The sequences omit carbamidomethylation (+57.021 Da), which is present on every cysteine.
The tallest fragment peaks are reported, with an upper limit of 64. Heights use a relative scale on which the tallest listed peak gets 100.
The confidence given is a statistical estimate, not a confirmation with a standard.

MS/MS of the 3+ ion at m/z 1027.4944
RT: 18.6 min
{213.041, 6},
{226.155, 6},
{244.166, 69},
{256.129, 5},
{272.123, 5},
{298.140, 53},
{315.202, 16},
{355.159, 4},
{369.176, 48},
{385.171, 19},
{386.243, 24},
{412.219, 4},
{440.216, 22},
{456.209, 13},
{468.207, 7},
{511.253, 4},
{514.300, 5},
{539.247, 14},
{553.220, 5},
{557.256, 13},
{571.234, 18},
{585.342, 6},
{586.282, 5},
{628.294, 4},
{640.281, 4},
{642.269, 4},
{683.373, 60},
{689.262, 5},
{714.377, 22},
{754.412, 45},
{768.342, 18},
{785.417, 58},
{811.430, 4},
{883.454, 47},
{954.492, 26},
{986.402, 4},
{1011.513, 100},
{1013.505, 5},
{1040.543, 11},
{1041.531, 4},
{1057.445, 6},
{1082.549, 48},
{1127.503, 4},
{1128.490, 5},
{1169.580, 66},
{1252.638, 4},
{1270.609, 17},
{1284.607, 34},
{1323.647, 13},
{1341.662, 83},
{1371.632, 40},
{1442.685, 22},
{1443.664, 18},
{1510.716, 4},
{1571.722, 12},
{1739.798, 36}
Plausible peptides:
#1 AKKADAEAPSAETAPAEASDSAGAEAPAEAAPK	99%
Calculated monoisotopic mass: 3079.4582 Da
Backbone bonds with an ion: 20 of 32
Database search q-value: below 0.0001
Neutral mass: 3079.461 Da
Fragment matches:
ion	m/z
y2	244.166
y3	315.202
y4	386.243
y7	683.373
y8	754.412
y9	883.454
y10	954.492
y11	1011.513
y12	1082.549
y14	1284.607
y15	1371.632
y16	1442.685
y17	1571.722
y19	1739.798
b5	514.300
b6	585.342
b7	714.377
b8	785.417
b11	1040.543
b12	1169.580
b14	1341.662
y2-H2O	226.155
b14-H2O	1323.647
internal-APS	256.129
internal-AEA	272.123
internal-EAP	298.140
internal-AEAP	369.176
internal-EAPS	385.171
internal-PAEAA	440.216
internal-PAEAS	456.209
internal-PSAETA	557.256
internal-PAEASD	571.234

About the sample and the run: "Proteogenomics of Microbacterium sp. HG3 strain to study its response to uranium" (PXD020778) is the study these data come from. The sample was prepared from Microbacterium sp. Sample details: strain: HG3. The proteins had been digested by trypsin. Measurements were performed with Q Exactive HF as the instrument.